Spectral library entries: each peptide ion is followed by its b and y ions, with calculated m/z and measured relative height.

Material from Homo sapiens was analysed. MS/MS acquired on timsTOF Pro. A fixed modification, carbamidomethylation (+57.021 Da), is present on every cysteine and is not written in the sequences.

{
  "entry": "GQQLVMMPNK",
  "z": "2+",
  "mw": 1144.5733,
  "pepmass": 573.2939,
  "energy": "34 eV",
  "mz": [314.146, 358.208, 489.249, 526.298, 620.289, 719.358, 832.442, 960.501],
  "int": [34, 100, 5, 27, 33, 33, 27, 36],
  "annotation": ["b3", "y3", "y4", "b5", "y5", "y6", "y7", "y8"]
}

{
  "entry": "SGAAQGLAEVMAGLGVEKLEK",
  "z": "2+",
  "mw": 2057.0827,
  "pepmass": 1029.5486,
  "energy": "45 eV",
  "mz": [389.239, 517.334, 585.299, 646.377, 785.379, 802.467, 884.447, 972.572, 1174.650, 1273.718, 1473.798],
  "int": [43, 51, 66, 7, 19, 100, 10, 36, 42, 34, 46],
  "annotation": ["y3", "y4", "b7", "y5", "b9", "y7", "b10", "y9", "y11", "y12", "y14"]
}

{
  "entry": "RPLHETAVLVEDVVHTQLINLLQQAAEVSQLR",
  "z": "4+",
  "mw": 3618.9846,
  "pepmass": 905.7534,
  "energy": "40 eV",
  "mz": [367.701, 416.262, 452.754, 501.272, 503.294, 509.296, 558.830, 565.302, 602.362, 633.347, 731.405, 734.394, 802.442, 848.462, 873.479, 963.016, 1001.537, 1017.584, 1019.558, 1076.100, 1081.108, 1129.596, 1130.642, 1133.121, 1189.663, 1242.680, 1246.205],
  "int": [56, 38, 86, 54, 36, 39, 82, 75, 53, 63, 71, 28, 55, 66, 100, 68, 47, 24, 35, 80, 57, 47, 34, 24, 65, 30, 66],
  "annotation": ["b6(2+)", "y3", "b8(2+)", "y9(2+)", "y4", "b9(2+)", "b10(2+)", "y10(2+)", "y5", "b5", "y6", "b6", "y7", "b15(2+)", "y8", "b17(2+)", "y9", "b9", "b18(2+)", "b19(2+)", "y19(2+)", "y10", "y20(2+)", "b20(2+)", "b21(2+)", "y11", "b22(2+)"]
}

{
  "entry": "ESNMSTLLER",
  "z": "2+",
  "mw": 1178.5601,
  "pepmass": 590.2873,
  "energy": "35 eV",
  "mz": [331.125, 417.246, 530.330, 631.377, 718.409, 849.450, 963.493, 1050.525],
  "int": [54, 43, 48, 60, 100, 23, 46, 55],
  "annotation": ["b3", "y3", "y4", "y5", "y6", "y7", "y8", "y9"]
}

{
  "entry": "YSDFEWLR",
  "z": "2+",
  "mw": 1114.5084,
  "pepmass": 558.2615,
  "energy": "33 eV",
  "mz": [288.203, 474.282, 603.325, 750.393, 865.420, 952.452],
  "int": [76, 53, 42, 29, 100, 65],
  "annotation": ["y2", "y3", "y4", "y5", "y6", "y7"]
}

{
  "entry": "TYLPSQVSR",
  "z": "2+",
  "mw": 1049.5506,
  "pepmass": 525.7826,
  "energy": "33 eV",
  "mz": [265.118, 361.219, 489.278, 576.310, 673.363, 786.447],
  "int": [66, 100, 62, 75, 67, 51],
  "annotation": ["b2", "y3", "y4", "y5", "y6", "y7"]
}

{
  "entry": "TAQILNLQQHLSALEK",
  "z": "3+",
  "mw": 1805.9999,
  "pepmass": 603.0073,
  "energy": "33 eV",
  "mz": [301.151, 547.309, 583.830, 640.852, 697.394, 753.936, 754.446, 797.452, 925.510],
  "int": [54, 39, 100, 38, 89, 78, 43, 60, 41],
  "annotation": ["b3", "y5", "y10(2+)", "y11(2+)", "y12(2+)", "y13(2+)", "b7", "y7", "y8"]
}

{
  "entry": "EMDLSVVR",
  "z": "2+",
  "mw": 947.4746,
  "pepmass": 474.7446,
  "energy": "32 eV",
  "mz": [274.187, 460.288, 573.372, 688.399, 819.439],
  "int": [97, 84, 100, 51, 99],
  "annotation": ["y2", "y4", "y5", "y6", "y7"]
}

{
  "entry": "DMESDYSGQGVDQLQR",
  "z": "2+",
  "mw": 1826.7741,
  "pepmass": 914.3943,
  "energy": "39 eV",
  "mz": [247.075, 303.178, 376.117, 463.149, 544.320, 578.176, 659.347, 741.240, 758.416, 815.437, 828.272, 885.293, 943.496, 1000.517, 1013.352, 1070.373, 1087.549, 1169.442, 1250.612, 1284.469],
  "int": [47, 35, 59, 54, 65, 13, 47, 61, 28, 44, 46, 25, 73, 32, 34, 46, 100, 27, 19, 29],
  "annotation": ["b2", "y2", "b3", "b4", "y4", "b5", "y5", "b6", "y6", "y7", "b7", "b8", "y8", "y9", "b9", "b10", "y10", "b11", "y11", "b12"]
}

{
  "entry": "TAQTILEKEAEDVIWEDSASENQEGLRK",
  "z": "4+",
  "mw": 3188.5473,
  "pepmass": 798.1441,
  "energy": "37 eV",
  "mz": [402.198, 473.319, 515.282, 607.817, 609.807, 665.330, 731.842, 824.882, 988.471, 1085.584, 1088.511, 1153.033, 1218.607],
  "int": [42, 39, 76, 94, 38, 100, 66, 85, 16, 7, 54, 71, 41],
  "annotation": ["b4", "y4", "b5", "b11(2+)", "y11(2+)", "b12(2+)", "y13(2+)", "y14(2+)", "y17(2+)", "b10", "y19(2+)", "y20(2+)", "y11"]
}

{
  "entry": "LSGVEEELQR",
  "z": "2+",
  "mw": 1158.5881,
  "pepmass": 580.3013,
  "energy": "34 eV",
  "mz": [416.262, 545.304, 674.347, 803.389, 902.458, 959.479, 1046.511],
  "int": [47, 22, 42, 47, 48, 100, 60],
  "annotation": ["y3", "y4", "y5", "y6", "y7", "y8", "y9"]
}

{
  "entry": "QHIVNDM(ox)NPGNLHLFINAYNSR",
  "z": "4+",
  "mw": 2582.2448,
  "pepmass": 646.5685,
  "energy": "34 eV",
  "mz": [379.209, 539.257, 592.320, 610.294, 617.820, 674.362, 707.347, 724.337, 731.383, 808.421, 837.421, 854.383, 865.442, 938.960, 968.425, 984.490, 1097.574],
  "int": [57, 88, 78, 60, 16, 89, 28, 54, 74, 94, 57, 50, 89, 86, 100, 37, 90],
  "annotation": ["b3", "y4", "b5", "y5", "y10(2+)", "y11(2+)", "b6", "y6", "y12(2+)", "y14(2+)", "y7", "b7", "y15(2+)", "y16(2+)", "b8", "y8", "y9"]
}

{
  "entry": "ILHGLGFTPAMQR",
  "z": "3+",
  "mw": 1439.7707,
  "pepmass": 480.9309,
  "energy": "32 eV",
  "mz": [303.178, 421.256, 434.218, 505.255, 602.308, 738.430, 839.477, 1020.530],
  "int": [88, 97, 96, 90, 100, 63, 67, 10],
  "annotation": ["y2", "b4", "y3", "y4", "y5", "b7", "b8", "y9"]
}

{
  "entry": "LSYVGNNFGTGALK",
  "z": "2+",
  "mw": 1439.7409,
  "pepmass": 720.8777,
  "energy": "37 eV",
  "mz": [546.325, 807.436, 921.479, 978.500, 1077.569, 1294.643],
  "int": [100, 78, 63, 95, 46, 15],
  "annotation": ["y6", "y8", "y9", "y10", "y11", "b13"]
}